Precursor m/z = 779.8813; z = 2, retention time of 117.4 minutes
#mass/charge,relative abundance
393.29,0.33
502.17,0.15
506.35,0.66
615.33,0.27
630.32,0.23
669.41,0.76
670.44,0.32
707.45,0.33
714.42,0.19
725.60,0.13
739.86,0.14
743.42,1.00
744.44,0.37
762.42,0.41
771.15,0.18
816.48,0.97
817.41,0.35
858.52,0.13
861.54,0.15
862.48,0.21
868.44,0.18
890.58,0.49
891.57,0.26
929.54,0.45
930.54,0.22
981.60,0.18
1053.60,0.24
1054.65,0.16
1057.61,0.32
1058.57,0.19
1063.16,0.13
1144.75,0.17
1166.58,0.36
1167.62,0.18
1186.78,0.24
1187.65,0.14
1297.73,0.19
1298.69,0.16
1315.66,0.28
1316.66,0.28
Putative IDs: {"(+57.02)-VSEEQLFYLMSR": 0.75}
Precursor neutral mass: 1557.748 Da
Peaks accounted for: {"y(3)": 393.29, "y(4)": 506.35, "y(5)": 669.41, "y(6)": 816.48, "y(7)": 929.54, "y(8)": 1057.61, "y(9)": 1186.78, "y(10)": 1315.66, "b(4)": 502.17, "b(5)": 630.32, "b(6)": 743.42, "b(7)": 890.58, "b(8)": 1053.60, "b(9)": 1166.58, "b(10)": 1297.73, "a(7)": 862.48, "precursor-H2O++": 771.15, "y(5) 13C": 670.44, "b(6) 13C": 744.44, "y(6) 13C": 817.41, "b(7) 13C": 891.57, "y(7) 13C": 930.54, "b(8) 13C": 1054.65, "y(8) 13C": 1058.57, "b(9) 13C": 1167.62, "y(9) 13C": 1187.65, "y(10) 13C": 1316.66}

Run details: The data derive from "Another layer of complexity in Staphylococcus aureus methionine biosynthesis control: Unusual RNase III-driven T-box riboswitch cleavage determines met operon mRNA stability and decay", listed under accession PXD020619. The biological material was derived from Staphylococcus aureus subsp. aureus str. Newman. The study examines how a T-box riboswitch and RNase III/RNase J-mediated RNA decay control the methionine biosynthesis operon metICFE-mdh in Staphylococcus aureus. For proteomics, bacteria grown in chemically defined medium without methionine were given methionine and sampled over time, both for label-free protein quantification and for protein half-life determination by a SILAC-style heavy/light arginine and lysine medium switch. The sample: strain: Newman; material: cells; medium: chemically defined medium without methionine; treatment: methionine addition after methionine deprivation; dose: 10 mM methionine; time: 240 min after methionine addition; method: Orbitrap Elite, label-free. Proteins were subjected to digestion with trypsin. The fragments were produced by CID. Expect fragment mass errors of up to 0.5 m/z.